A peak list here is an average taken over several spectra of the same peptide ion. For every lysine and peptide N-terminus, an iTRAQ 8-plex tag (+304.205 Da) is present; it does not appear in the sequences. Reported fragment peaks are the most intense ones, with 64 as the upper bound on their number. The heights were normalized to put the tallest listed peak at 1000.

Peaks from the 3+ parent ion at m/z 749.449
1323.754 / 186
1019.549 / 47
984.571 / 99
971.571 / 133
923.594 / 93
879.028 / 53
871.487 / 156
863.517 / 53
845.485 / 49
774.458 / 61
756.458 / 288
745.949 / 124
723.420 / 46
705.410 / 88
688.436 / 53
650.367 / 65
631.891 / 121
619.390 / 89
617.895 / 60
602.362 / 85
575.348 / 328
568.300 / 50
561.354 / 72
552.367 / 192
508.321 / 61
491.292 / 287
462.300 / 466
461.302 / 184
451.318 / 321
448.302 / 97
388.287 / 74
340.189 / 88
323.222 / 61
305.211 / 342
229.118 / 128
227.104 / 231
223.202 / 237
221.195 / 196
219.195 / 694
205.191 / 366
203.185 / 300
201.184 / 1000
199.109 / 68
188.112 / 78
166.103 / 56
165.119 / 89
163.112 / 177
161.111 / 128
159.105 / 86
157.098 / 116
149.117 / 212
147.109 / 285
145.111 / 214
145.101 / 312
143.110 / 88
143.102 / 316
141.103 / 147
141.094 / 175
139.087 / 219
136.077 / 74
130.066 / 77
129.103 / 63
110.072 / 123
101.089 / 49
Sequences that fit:
* WKPEILDGFTK, 0.99
PTMs: only the fixed ones
Molecular formula: C85[13C]21H168N23[15N]3O26
Backbone bonds with an ion: 9 of 10
Source protein: Oligoribonuclease (orn, P0A784)
Residues the ladder does not order: P3-E4
Fragment matches: 305.211: whole tag; 340.189: internal-PEI; 451.318: y1; 462.300: b2++; 491.292: b1; 552.367: y2; 568.300: internal-PEILD; 575.348: b4++; 631.891: b5++; 688.436: b6++; 745.949: b7++; 756.458: y4; 774.458: b8++; 871.487: y5; 923.594: b2; 984.571: y6; 1323.754: y9

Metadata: The sample was taken from Escherichia coli. For these spectra the fragmentation method was HCD.